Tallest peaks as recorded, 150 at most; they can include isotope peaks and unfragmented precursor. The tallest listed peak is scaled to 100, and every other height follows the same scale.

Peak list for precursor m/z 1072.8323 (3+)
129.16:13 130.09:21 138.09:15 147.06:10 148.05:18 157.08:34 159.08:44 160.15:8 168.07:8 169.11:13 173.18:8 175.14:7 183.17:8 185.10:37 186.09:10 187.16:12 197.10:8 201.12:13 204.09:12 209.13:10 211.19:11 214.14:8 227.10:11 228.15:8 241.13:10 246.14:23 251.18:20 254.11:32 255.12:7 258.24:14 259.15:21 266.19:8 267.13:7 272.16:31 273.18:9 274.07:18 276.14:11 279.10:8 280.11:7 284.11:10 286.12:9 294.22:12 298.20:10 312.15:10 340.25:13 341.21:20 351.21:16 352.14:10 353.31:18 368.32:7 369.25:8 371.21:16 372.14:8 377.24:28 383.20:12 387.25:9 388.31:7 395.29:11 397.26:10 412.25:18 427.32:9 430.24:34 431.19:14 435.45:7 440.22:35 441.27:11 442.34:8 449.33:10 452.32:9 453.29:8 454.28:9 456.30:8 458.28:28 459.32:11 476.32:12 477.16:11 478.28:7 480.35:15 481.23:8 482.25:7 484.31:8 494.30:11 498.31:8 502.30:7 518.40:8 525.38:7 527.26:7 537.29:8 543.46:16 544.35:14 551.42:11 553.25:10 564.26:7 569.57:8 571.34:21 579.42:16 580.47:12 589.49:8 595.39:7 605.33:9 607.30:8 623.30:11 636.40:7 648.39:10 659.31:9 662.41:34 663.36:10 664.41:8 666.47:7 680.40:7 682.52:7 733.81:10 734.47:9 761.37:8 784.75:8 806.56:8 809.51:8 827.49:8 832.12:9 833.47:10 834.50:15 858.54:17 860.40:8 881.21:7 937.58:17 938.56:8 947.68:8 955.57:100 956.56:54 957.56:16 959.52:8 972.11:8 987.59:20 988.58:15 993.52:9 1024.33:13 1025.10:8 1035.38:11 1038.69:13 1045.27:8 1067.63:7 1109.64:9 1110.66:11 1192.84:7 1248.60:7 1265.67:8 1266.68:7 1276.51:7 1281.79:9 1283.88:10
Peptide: no confident match

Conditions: Sample from Mus musculus. The peptides were measured on Orbitrap Fusion Lumos. Fragment m/z values are accurate only to about 0.5.